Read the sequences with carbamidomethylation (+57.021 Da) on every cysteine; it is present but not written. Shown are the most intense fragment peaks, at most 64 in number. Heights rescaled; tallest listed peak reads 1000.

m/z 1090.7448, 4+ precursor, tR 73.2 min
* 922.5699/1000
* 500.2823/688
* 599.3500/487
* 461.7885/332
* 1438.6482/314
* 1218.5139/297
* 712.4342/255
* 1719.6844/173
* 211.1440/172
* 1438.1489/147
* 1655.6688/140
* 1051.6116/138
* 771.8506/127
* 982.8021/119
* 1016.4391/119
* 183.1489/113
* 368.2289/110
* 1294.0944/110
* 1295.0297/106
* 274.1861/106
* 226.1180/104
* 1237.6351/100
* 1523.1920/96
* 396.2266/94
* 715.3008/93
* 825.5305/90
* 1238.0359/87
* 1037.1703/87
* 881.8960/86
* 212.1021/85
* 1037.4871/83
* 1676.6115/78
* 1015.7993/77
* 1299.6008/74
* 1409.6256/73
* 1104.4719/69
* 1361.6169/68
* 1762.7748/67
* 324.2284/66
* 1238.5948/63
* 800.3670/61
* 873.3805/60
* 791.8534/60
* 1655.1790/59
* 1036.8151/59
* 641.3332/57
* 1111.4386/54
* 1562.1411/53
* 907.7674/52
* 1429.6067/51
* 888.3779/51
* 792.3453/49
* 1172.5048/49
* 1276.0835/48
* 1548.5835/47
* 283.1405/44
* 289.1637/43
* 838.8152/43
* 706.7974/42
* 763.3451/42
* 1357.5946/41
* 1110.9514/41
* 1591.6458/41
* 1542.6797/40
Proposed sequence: VRAEGQSCESNPNLGYPCSHVMLSCCEGEEPLIVPEVR
Conf.: 90%
Molecular formula: C180H287N53O63S5
Mass error: +0.3 ppm
Backbone bonds with an ion: 15 of 37
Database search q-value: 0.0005
Protein match: Fibulin-2 (Fbln2, G3V6X1)
Residues: 519-556
Species: Rattus norvegicus
Observed mass: 4358.950 Da
Fragment annotation: 922.5699 y8 | 500.2823 y4 | 599.3500 y5 | 461.7885 y8++ | 1218.5139 b11 | 712.4342 y6 | 1719.6844 b30++ | 211.1440 internal-PL | 1655.6688 b29++ M+1 | 1051.6116 y9 | 771.8506 b14++ | 183.1489 internal-PL-CO | 274.1861 y2 | 1523.1920 y26++ | 715.3008 b13++ | 881.8960 b16++ | 212.1021 internal-NP | 1015.7993 y26+++ | 1299.6008 y22++ | 1409.6256 y24++ | 1104.4719 b10 | 1762.7748 b16 | 324.2284 internal-PLI | 800.3670 b15++ | 873.3805 b16-NH3++ | 791.8534 b15-NH3++ | 1655.1790 b29++ | 641.3332 b6 | 1562.1411 b27++ | 1429.6067 b13 | 706.7974 b13-NH3++ | 763.3451 b14-NH3++ | 1542.6797 b14

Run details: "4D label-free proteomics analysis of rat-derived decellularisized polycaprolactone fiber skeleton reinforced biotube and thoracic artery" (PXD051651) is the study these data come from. The sample was taken from Rattus norvegicus. Sample details: material: decellularized polycaprolactone fiber reinforced biotube. The proteins were cleaved with trypsin. Note that the data were acquired on Orbitrap Fusion with HCD fragmentation.